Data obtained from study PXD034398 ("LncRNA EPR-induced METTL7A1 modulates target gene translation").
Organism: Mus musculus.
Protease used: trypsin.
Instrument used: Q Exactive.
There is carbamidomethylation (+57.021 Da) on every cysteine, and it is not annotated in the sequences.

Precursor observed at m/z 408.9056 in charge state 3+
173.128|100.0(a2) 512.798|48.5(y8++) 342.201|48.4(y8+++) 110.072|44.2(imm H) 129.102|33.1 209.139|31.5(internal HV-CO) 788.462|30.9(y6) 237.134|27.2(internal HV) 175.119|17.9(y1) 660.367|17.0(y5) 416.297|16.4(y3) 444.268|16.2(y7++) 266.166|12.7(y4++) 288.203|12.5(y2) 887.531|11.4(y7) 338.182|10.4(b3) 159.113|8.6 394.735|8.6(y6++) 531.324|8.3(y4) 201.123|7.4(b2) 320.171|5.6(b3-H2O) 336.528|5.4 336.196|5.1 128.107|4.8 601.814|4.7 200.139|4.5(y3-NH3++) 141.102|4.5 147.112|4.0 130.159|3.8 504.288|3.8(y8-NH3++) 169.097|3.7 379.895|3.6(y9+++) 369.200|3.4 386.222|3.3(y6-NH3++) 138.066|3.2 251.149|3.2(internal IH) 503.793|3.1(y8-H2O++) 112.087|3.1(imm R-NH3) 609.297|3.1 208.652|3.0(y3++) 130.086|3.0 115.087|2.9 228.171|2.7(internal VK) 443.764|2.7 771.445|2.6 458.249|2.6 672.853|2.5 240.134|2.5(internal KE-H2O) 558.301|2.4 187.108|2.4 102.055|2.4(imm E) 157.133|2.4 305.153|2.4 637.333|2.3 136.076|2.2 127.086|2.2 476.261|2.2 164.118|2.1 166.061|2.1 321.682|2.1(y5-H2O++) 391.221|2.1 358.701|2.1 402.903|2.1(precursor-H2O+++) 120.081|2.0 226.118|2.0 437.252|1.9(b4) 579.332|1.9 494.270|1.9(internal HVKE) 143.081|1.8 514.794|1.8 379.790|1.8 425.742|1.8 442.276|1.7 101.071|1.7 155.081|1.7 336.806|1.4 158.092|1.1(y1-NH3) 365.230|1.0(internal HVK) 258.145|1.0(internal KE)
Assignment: SIHVKEDKIR (0.99)
Modifications: none
Calculated monoisotopic mass: 1223.6986 Da
Mass error: -3.0 ppm
Intensity explained: 78%
Cleavages seen: 9 of 9
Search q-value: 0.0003
Species: Mus musculus
Neutral mass: 1223.695 Da